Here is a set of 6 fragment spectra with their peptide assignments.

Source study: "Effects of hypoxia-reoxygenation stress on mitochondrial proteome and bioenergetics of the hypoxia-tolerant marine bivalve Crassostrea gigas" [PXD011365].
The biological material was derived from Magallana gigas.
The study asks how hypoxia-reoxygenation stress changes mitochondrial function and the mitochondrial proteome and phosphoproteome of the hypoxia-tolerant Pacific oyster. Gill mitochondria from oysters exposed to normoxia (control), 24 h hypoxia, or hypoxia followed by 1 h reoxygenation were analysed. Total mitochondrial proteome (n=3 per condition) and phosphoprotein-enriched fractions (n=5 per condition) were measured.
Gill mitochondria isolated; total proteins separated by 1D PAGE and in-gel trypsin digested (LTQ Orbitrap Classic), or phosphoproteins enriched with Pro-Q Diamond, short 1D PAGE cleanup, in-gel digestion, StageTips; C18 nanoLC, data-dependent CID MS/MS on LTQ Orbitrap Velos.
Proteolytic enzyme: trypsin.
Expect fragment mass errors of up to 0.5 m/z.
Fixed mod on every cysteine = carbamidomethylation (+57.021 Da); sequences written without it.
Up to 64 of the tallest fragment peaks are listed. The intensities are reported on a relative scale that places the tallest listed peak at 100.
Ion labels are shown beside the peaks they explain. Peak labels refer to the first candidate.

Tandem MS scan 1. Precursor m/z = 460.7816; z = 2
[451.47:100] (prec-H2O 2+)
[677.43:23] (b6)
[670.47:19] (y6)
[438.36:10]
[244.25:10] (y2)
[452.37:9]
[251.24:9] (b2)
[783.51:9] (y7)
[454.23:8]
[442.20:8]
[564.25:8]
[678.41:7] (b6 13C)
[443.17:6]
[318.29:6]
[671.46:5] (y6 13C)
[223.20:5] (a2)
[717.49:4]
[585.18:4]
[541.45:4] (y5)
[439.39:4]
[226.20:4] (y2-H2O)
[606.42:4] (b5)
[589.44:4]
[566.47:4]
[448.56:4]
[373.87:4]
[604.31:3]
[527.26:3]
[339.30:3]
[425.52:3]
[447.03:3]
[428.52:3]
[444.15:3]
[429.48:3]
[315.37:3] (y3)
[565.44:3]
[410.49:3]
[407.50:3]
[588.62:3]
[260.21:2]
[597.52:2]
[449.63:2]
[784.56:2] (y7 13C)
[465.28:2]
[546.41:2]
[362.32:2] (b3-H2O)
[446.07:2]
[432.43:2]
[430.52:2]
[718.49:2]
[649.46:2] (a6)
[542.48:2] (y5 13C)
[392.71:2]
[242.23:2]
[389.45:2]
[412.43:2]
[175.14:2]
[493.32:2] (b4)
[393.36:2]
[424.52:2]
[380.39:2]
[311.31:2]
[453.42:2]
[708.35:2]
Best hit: HLEILAPK
Confidence: very strong, 99%
Explained intensity: 57% | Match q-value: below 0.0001 | Order not shown by the fragments: P7-K8

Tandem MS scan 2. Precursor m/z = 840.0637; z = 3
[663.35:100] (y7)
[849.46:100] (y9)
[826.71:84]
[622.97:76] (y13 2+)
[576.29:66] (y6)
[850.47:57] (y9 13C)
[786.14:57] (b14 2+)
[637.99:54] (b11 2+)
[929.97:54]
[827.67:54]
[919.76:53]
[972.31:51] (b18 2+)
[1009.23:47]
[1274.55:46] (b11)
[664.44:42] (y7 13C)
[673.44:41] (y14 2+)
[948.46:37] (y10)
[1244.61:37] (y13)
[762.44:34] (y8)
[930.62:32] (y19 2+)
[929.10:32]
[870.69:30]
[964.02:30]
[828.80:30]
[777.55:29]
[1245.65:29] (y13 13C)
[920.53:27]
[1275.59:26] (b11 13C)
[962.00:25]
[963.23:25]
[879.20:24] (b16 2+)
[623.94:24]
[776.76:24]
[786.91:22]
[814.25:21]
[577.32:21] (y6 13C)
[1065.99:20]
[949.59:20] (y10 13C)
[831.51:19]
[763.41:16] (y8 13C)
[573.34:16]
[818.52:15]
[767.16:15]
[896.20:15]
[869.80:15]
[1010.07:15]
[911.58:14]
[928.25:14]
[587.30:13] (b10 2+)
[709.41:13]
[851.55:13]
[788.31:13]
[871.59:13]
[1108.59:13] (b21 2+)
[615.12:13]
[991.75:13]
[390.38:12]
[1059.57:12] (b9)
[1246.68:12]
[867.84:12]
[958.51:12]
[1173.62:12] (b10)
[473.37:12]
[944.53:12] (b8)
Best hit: FEERPDAVDNTPAQVSVSGESGAR
Confidence: very strong, 99%
Explained intensity: 53% | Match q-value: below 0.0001 | Order not shown by the fragments: F1-P5, D6-V8, P12-Q14, G19-S21, G22-R24

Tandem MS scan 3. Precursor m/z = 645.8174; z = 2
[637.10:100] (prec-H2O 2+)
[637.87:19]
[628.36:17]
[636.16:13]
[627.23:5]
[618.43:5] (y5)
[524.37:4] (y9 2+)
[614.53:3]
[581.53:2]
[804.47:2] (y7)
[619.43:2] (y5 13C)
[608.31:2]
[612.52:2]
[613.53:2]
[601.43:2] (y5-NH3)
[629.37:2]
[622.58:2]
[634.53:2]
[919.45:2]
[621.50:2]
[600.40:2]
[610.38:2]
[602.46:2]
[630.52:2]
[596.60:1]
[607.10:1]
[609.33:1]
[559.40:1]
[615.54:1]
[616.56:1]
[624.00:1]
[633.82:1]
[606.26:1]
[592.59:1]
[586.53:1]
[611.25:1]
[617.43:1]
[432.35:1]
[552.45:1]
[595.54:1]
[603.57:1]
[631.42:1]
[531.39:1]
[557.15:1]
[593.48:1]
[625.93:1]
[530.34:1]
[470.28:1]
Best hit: QDKDSVSVQER
Confidence: very strong, 99%
Explained intensity: 51% | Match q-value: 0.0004 | Order not shown by the fragments: Q1-D2, K3-D4, S5-V6, S7-R11

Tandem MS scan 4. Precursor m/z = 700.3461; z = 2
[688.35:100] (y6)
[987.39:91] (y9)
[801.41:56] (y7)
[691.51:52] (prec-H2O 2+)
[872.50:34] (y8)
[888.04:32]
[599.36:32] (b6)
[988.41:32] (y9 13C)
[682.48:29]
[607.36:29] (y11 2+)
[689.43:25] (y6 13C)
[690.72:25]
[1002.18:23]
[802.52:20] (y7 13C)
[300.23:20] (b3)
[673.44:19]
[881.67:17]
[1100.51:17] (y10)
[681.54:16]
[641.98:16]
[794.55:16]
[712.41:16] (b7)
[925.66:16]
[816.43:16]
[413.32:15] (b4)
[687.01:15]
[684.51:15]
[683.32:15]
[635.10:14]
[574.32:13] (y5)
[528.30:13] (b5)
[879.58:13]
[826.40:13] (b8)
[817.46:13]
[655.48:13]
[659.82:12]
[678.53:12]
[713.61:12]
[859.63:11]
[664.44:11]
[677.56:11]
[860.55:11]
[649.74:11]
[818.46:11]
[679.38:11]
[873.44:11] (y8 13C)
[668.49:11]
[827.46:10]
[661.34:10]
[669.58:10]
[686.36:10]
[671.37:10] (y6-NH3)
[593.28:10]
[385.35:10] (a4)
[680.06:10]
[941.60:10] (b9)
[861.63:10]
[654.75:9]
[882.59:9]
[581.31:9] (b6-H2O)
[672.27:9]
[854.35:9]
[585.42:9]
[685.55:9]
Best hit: ADLIDAINDHFGV
Confidence: very strong, 99%
Explained intensity: 52% | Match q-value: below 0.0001 | Order not shown by the fragments: A1-D2, H10-V13

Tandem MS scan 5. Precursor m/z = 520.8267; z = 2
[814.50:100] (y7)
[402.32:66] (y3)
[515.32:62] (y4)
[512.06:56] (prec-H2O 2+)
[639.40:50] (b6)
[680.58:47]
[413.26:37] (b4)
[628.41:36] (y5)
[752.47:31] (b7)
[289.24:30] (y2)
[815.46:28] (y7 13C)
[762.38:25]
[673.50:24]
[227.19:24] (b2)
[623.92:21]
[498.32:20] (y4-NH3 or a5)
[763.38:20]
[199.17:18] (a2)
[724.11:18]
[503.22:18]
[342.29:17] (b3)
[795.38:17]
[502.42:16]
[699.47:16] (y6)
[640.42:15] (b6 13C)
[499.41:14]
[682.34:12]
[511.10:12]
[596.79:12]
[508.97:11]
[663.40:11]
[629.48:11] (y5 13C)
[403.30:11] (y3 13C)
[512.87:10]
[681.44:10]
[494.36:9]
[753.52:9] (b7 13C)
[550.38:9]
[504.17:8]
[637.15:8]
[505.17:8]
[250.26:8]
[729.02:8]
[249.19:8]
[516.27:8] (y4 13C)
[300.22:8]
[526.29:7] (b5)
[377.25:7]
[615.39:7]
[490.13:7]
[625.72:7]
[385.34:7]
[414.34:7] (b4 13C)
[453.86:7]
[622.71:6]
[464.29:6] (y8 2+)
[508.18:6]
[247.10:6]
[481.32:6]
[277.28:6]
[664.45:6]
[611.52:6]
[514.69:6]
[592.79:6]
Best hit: LLDALILNR
Confidence: very strong, 99%
Explained intensity: 59% | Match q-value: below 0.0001 | Order not shown by the fragments: N8-R9

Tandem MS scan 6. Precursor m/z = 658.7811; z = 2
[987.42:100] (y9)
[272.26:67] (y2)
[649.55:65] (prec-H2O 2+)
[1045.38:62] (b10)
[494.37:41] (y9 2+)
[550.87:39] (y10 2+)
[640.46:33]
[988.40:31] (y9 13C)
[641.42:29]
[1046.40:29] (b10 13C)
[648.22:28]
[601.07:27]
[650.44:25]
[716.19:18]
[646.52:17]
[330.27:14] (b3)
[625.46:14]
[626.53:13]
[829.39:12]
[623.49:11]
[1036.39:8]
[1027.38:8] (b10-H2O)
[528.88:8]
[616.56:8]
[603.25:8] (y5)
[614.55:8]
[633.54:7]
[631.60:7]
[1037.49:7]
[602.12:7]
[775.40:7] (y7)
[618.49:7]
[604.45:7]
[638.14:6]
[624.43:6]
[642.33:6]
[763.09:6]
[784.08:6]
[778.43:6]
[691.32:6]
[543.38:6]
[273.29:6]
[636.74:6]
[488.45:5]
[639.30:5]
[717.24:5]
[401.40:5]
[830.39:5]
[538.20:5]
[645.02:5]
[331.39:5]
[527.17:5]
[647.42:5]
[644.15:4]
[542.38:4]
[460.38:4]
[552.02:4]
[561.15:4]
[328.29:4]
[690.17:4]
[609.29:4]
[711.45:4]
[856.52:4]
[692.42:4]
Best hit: TDLPDDGTDDPR
Confidence: strong, 90%
Explained intensity: 51% | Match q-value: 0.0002 | Order not shown by the fragments: T1-D2, P4-D5, D6-G7, T8-D10, P11-R12